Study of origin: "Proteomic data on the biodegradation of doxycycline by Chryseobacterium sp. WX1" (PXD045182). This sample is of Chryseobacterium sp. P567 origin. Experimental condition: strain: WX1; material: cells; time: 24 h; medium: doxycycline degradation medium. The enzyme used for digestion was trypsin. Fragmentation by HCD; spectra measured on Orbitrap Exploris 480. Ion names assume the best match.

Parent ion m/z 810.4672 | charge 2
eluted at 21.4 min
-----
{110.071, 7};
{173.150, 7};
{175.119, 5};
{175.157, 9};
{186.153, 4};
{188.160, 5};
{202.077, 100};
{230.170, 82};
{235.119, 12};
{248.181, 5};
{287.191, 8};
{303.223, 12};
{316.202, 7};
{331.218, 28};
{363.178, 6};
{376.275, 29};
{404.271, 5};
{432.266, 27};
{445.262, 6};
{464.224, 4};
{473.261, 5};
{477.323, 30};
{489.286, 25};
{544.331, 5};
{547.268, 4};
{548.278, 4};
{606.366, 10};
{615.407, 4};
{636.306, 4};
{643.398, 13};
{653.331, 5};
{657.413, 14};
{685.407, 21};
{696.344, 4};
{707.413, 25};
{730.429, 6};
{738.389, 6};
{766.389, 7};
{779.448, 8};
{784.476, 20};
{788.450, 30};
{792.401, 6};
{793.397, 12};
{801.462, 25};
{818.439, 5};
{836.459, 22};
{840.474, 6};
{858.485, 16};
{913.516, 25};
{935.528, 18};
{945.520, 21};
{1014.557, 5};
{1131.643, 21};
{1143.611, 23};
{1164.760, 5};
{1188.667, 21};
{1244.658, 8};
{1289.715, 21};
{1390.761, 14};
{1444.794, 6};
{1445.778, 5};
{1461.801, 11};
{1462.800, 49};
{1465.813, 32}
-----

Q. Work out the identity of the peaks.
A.
| m/z | ion |
|---|---|
| 376.275 | y1 +K(tmt) |
| 477.323 | y2 +T |
| 606.366 | y3 +E |
| 707.413 | y4 +T |
| 836.459 | y5 +E |
| 935.528 | y6 +V |
| 1131.643 | y8 +PV |
| 1188.667 | y9 +G |
| 1289.715 | y10 +T |
| 331.218 | b1 +(tmt)-T |
| 432.266 | b2 +T |
| 489.286 | b3 +G |
| 685.407 | b5 +PV |
| 784.476 | b6 +V |
| 913.516 | b7 +E |
| 1143.611 | b9 +TE |
| 1244.658 | b10 +T |
| 818.439 | y5-H2O |
| 303.223 | a1 |
| 404.271 | a2 |
| 657.413 | a5 |
| 801.462 | precursor-H2O(2+) |
| 230.170 | cleaved tag |

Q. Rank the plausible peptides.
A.
* (tmt)-TTGPVVETETK(tmt), 0.99

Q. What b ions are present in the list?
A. b1, b2, b3, b5, b6, b7, b9 and b10.

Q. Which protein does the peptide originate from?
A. OmpA-like domain-containing protein (AOB46_07370, A0A0N0ZVH5, Chryseobacterium indologenes), residues 359 to 369; number of other genes with the same peptide: 1.